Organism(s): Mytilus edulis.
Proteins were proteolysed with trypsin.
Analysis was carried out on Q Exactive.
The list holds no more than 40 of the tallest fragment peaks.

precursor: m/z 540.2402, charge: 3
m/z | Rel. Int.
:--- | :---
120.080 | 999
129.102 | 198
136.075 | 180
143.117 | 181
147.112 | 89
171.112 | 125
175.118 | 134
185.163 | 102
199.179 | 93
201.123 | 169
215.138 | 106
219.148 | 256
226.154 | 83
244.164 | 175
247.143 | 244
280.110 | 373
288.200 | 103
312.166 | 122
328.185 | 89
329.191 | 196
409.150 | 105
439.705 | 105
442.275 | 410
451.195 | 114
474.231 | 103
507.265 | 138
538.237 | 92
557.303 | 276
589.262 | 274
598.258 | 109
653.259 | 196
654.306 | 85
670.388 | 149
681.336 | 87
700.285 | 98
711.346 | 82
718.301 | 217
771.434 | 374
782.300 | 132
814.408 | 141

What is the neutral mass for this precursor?
Neutral mass: 1617.699 Da; formula: (m/z − 1.00728) × 3.

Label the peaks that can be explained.
147.112 y1+ +K, 244.164 y2+ +P, 538.237 y4+ +M[+15.9949]M[+15.9949], 653.259 y5+ +D, 782.300 y6+ +E, 247.143 b2+ +VF, 129.102 y1-H2O+, 226.154 y2-H2O+, 589.262 y5-CH4SO+, 718.301 y6-CH4SO+, 219.148 a2+, 120.080 imm F

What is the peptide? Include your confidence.
VFITDNFEDM[+15.9949]M[+15.9949]PK (confidence 99%)
Another precursor seems to contribute: C[+57.0215]FTIDIPGR, 2+, precursor 539.77. Ions: 175.118 y1+, 329.191 y3+, 409.150 b3+, 442.275 y4+, 557.303 y5+, 670.388 y6+, 771.434 y7+